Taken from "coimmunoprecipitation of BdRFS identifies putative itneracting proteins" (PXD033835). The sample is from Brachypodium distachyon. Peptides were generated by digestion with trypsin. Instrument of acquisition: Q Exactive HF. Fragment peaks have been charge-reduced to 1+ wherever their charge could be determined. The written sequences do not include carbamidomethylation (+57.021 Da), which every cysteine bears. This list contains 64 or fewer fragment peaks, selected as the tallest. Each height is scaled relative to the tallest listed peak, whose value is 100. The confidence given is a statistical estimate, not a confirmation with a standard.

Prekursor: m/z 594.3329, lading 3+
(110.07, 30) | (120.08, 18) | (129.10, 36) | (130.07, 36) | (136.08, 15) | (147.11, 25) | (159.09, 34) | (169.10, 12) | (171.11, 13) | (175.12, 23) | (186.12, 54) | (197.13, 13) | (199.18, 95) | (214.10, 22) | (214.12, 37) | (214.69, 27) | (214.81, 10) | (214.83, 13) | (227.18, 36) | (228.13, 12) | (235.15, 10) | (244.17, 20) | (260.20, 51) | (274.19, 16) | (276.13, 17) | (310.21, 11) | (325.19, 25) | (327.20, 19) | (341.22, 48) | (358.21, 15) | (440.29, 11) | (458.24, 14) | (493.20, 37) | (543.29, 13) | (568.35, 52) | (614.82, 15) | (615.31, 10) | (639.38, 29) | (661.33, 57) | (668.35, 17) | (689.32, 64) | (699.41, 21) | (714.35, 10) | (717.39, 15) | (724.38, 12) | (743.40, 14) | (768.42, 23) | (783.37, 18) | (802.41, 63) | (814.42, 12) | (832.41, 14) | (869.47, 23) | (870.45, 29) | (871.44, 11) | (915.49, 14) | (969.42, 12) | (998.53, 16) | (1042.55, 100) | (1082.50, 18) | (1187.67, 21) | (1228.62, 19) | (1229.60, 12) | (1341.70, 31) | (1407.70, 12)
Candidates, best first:
- IINVIGEPIDERGDIK	confident
Theoretical neutral mass: 1779.9731 Da
Cleavages seen: 9 of 15
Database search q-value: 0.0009
Order not shown by the fragments: G6-E7, P8-I9, E11-D14
Labelled peaks:
129.10: y1-H2O
147.11: y1
199.18: a2
227.18: b2
260.20: y2
327.20: int(INV)
341.22: b3
440.29: b4
614.82: y11++
717.39: y6
832.41: y7
1042.55: y9
1228.62: y11
1341.70: y12